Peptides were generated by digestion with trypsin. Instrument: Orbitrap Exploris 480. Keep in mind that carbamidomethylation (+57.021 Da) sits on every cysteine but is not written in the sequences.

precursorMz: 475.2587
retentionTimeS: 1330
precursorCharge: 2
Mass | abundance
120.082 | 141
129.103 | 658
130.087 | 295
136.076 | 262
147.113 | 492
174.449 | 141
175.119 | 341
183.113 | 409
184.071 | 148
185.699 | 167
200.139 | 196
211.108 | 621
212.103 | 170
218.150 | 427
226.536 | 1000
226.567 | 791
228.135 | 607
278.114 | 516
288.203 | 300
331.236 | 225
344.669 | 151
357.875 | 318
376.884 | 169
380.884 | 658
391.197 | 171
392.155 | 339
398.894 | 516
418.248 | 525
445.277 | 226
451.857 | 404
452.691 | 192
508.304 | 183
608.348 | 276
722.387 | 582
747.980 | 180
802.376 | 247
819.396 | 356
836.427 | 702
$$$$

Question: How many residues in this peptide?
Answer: Length: 8 residues.

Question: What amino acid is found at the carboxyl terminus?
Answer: The residue is lysine (K).

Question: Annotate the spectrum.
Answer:
129.10 → y1-18
130.09 → y1-17
136.08 → imm(Y)
147.11 → y1
200.14 → a2
211.11 → b2-17
218.15 → y2
228.14 → b2
331.24 → y3
391.20 → int YNL
392.16 → int NNY
445.28 → y4
608.35 → y5
722.39 → y6
819.40 → y7-17
836.43 → y7

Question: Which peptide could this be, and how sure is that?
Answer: LNNYNLAK
Probability correct: 99%

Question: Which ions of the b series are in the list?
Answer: b2.